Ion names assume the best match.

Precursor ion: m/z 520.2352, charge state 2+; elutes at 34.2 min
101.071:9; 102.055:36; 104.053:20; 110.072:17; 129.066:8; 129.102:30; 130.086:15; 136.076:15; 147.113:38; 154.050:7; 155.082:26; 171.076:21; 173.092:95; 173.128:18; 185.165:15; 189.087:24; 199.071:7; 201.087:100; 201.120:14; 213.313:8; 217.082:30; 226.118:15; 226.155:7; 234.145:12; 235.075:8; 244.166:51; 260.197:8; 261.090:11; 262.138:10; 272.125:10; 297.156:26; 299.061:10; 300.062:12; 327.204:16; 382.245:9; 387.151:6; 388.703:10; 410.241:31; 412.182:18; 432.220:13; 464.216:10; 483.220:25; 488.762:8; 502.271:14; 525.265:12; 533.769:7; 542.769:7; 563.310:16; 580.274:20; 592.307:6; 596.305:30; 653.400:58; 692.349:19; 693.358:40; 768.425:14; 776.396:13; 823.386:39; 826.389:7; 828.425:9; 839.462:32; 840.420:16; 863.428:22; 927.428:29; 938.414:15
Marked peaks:
  147.113 y1 +K
  262.138 y2 +D
  692.349 y6
  823.386 y7 +M
  938.414 y8 +D
  217.082 b2 +TD
  129.102 y1-18
  130.086 y1-17
  199.071 b2-18
  189.087 a2
  102.055 imm(E)
  104.053 imm(M)
Likeliest peptide: TDMESTLDK (high)
Mods: none; Monoisotopic mass: 1038.4539 Da; Error: +1.8 ppm; Cleavages seen: 5 of 8; Species: Mus musculus; Neutral mass: 1038.456 Da; Residues whose order the peaks leave open: E4-L7
Probable co-eluting peptide: AEADPQAIPK/2 at m/z 520.28, with b2 201.087, y2 244.166, b3 272.125, b4 387.151, y6 653.400, y7 768.425, y8 839.462

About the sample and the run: This sample is of Mus musculus origin. The sample: strain: C57BL/10J; extract: SDS lysate, MED FASP LysC and trypsin digest. Peptides were generated by digestion with trypsin. Data were collected with HCD fragmentation on Q Exactive HF.